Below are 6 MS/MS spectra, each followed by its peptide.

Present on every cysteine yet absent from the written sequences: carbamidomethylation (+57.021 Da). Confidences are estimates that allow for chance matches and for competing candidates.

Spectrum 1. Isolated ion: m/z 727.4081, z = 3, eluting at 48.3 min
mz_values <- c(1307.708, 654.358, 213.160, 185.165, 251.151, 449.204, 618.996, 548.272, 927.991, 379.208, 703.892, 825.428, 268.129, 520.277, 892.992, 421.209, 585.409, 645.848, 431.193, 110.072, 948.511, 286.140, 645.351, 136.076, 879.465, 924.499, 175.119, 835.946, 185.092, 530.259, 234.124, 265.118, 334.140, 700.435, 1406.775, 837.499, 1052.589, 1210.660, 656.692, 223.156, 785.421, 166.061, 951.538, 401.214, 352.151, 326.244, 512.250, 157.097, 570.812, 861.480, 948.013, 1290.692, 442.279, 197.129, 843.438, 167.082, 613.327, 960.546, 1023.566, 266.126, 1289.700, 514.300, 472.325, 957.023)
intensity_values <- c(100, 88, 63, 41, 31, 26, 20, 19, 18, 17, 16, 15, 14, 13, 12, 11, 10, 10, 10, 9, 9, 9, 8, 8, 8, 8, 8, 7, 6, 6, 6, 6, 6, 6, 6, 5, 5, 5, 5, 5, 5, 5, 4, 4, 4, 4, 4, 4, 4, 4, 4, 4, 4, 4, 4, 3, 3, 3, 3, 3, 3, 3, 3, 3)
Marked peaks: 175.119 (y1 +R), 472.325 (y4 +ALL), 585.409 (y5 +I), 700.435 (y6 +D), 837.499 (y7 +H), 951.538 (y8 +N), 1052.589 (y9 +T), 1210.660 (y11 +GT), 1307.708 (y12 +P), 654.358 (y12^2), 1406.775 (y13 +V), 703.892 (y13^2), 785.421 (y14^2 +Y), 835.946 (y15^2 +T), 879.465 (y16^2 +S), 927.991 (y17^2 +P), 618.996 (y17^3), 656.692 (y18^3 +I), 213.160 (b2 +VI), 326.244 (b3 +I), 1289.700 (y12-H2O), 1290.692 (y12-NH3), 645.351 (y12-H2O^2), 645.848 (y12-NH3^2), 185.165 (a2), 157.097 (int PS-CO), 167.082 (int PS-H2O), 185.092 (int PS), 197.129 (int VP), 265.118 (int TY), 268.129 (int PST-H2O), 286.140 (int PST), 334.140 (int STY-H2O), 352.151 (int STY), 449.204 (int PSTY), 548.272 (int PSTYV), 110.072 (imm(H)), 136.076 (imm(Y))
Call: VIIPSTYVPGTTNHDIALLR
Reliability: almost certain
Mods: none
Calculated monoisotopic mass: 2179.2001 Da
Mass error: +1.1 ppm

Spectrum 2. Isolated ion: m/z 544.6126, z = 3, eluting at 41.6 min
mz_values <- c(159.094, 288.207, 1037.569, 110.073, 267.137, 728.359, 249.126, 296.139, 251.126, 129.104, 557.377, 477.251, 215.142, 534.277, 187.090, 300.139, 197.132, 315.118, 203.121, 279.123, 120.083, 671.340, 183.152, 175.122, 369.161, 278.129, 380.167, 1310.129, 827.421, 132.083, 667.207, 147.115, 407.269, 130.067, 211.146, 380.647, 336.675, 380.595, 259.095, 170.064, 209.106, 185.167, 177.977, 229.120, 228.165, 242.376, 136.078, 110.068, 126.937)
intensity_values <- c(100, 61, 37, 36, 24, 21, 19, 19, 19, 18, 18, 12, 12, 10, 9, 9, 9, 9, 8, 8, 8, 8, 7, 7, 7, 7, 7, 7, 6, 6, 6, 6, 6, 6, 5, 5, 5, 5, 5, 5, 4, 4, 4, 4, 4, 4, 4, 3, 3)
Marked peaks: 175.122 (y1 +R), 288.207 (y2 +L), 534.277 (y4 +MD), 671.340 (y5 +H), 728.359 (y6 +G), 1037.569 (y9 +PLV), 300.139 (b2 +[Acetyl]-AW), 369.161 (b3-H2O), 183.152 (int PL-CO), 209.106 (int AH), 211.146 (int PL), 229.120 (int DL), 278.129 (int SAH-H2O), 296.139 (int SAH), 110.073 (imm(H)), 159.094 (imm(W))
Call: [Acetyl]-AWSAHPLVGHMDLR
Reliability: almost certain
Mods: acetylation on the N-terminus
Calculated monoisotopic mass: 1630.8038 Da
Mass error: +7.4 ppm

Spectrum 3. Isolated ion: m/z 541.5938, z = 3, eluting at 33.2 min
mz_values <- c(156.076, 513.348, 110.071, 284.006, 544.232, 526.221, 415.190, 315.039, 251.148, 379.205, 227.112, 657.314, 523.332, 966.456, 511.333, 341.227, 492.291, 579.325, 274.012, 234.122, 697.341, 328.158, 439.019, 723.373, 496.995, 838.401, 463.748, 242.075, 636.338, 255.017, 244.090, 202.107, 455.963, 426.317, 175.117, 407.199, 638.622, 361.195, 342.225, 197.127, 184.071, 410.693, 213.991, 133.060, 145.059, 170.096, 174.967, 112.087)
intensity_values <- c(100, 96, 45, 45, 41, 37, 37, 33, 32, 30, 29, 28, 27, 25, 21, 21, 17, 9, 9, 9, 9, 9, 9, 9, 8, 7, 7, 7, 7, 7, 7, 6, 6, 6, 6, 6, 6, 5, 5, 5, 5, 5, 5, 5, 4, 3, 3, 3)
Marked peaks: 156.076 (y1 +H), 227.112 (y2 +A), 328.158 (y3 +T), 415.190 (y4 +S), 544.232 (y5 +E), 657.314 (y6 +L), 251.148 (b2 +LH), 379.205 (b3 +Q), 492.291 (b4 +L), 579.325 (b5 +S), 636.338 (b6 +G), 723.373 (b7 +S), 838.401 (b8 +D), 966.456 (b9 +Q), 526.221 (y5-H2O), 361.195 (b3-H2O), 410.693 (b8-H2O^2), 145.059 (int SG), 244.090 (int DQ), 110.071 (imm(H))
Call: LHQLSGSDQLESTAH
Reliability: almost certain
Mods: none
Calculated monoisotopic mass: 1621.7696 Da
Mass error: -6.2 ppm

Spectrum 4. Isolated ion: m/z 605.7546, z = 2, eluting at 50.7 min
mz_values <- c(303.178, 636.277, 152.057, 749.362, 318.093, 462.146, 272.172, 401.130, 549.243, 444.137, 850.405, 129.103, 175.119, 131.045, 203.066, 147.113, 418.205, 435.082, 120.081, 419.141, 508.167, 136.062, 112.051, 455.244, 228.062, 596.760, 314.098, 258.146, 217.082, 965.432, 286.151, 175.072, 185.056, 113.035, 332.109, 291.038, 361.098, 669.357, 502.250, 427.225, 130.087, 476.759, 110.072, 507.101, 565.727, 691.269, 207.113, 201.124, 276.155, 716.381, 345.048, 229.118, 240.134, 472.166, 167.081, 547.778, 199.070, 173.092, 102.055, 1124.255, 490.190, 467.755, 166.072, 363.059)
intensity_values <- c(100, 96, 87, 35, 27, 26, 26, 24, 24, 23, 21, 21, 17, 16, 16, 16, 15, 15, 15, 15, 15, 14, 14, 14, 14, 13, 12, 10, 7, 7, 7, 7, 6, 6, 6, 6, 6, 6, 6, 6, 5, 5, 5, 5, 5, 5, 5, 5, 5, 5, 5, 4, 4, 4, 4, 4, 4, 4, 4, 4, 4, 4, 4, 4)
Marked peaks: 175.119 (y1 +R), 303.178 (y2 +Q), 418.205 (y3 +D), 549.243 (y4 +M), 636.277 (y5 +S), 749.362 (y6 +L), 850.405 (y7 +T), 965.432 (y8 +D), 131.045 (b1 +[Carbamyl]-S), 361.098 (b3 +DD), 462.146 (b4 +T), 286.151 (y2-NH3), 228.062 (b2-H2O), 444.137 (b4-H2O), 199.070 (int DT-H2O), 201.124 (int LS), 217.082 (int DT), 314.098 (int DDT-H2O), 332.109 (int DDT)
Call: [Carbamyl]-SDDTLSMDQR
Reliability: almost certain
Mods: carbamylation on the N-terminus
Calculated monoisotopic mass: 1209.4932 Da
Mass error: +1.2 ppm

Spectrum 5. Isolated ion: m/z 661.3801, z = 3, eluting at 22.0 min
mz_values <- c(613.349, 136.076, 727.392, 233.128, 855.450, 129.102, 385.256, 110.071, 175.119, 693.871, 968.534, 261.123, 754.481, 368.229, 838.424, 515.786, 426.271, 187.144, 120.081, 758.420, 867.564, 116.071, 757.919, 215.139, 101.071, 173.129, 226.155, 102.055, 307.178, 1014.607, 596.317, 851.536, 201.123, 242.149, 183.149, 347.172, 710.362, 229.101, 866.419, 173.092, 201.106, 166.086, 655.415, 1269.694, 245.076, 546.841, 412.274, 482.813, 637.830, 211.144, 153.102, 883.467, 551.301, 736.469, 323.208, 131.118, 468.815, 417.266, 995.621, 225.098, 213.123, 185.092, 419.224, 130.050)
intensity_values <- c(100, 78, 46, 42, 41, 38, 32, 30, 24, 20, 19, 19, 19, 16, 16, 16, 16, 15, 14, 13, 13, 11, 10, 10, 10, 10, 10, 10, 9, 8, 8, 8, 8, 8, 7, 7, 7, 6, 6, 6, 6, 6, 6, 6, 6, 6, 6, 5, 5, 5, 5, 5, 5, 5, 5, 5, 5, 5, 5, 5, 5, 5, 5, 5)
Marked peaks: 175.119 (y1 +R), 385.256 (y3 +PI), 613.349 (y5 +PM), 307.178 (y5^2), 727.392 (y6 +N), 855.450 (y7 +Q), 968.534 (y8 +I), 1269.694 (y11 +TTV), 261.123 (b2 +YP), 368.229 (y3-NH3), 596.317 (y5-NH3), 710.362 (y6-NH3), 838.424 (y7-NH3), 233.128 (a2), 173.129 (int VT-CO), 183.149 (int PI-CO), 201.106 (int PM-CO), 201.123 (int VT), 211.144 (int PI), 226.155 (int PK), 229.101 (int PM), 242.149 (int IQ), 323.208 (int PPK), 655.415 (int PKKVTT), 101.071 (imm(Q)), 136.076 (imm(Y))
Call: YPPKKVTTVIQNPMPIR
Reliability: almost certain
Mods: none
Calculated monoisotopic mass: 1981.1183 Da
Mass error: +0.1 ppm

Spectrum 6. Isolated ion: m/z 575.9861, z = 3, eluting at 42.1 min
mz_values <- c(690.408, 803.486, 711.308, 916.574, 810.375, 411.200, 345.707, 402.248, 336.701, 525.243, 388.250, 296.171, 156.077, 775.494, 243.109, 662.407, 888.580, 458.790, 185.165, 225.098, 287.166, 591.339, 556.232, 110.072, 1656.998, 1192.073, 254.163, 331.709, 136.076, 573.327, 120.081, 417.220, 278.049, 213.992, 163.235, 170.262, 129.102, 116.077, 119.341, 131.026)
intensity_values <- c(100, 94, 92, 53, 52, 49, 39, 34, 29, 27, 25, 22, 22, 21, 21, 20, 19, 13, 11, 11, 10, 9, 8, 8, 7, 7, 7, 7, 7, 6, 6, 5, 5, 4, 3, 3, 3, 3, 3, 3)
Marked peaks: 156.077 (y1 +H), 243.109 (y2 +S), 411.200 (y4 +PA), 525.243 (y5 +N), 711.308 (y7 +GE), 810.375 (y8 +V), 254.163 (b2 +RP), 591.339 (b5 +HLS), 296.171 (b5^2), 690.408 (b6 +V), 345.707 (b6^2), 803.486 (b7 +I), 402.248 (b7^2), 916.574 (b8 +L), 458.790 (b8^2), 225.098 (y2-H2O), 573.327 (b5-H2O), 287.166 (b5-H2O^2), 336.701 (b6-H2O^2), 662.407 (a6), 775.494 (a7), 888.580 (a8), 110.072 (imm(H))
Call: RPHLSVILVGENPASH
Reliability: almost certain
Mods: none
Calculated monoisotopic mass: 1724.9322 Da
Mass error: +2.5 ppm

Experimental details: Sample from Homo sapiens. Precursor fragmentation: HCD.